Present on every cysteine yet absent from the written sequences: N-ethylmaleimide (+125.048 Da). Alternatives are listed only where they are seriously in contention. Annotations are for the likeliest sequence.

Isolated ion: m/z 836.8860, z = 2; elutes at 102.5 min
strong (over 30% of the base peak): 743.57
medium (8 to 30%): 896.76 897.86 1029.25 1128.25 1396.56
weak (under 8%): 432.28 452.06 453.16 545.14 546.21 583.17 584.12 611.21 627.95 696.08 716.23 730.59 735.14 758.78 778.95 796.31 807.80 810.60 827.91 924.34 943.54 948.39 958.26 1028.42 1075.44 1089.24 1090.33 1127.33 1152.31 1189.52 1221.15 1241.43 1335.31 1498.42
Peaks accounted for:
y5	611.21
y7	796.31
y9	924.34
y10	1152.31
y12	1396.56
b8	948.39
precursor-H2O 2+	827.91
Top candidate: YIDECGAANFFGIK (very likely)
Modifications: only the fixed ones; Formula: C77H109N17O23S; Monoisotopic mass: 1671.7603 Da; Precursor mass error: -1.7 ppm; Share of listed intensity explained: 14%; Cleavages seen: 6 of 13; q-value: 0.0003; Stretches of unproven order: Y1-I2, D3-E4, G6-A7, F10-K14

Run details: The enzyme used for digestion was trypsin. Setup: Orbitrap Fusion Lumos, CID. MS2 resolution: low (0.5 m/z tolerance).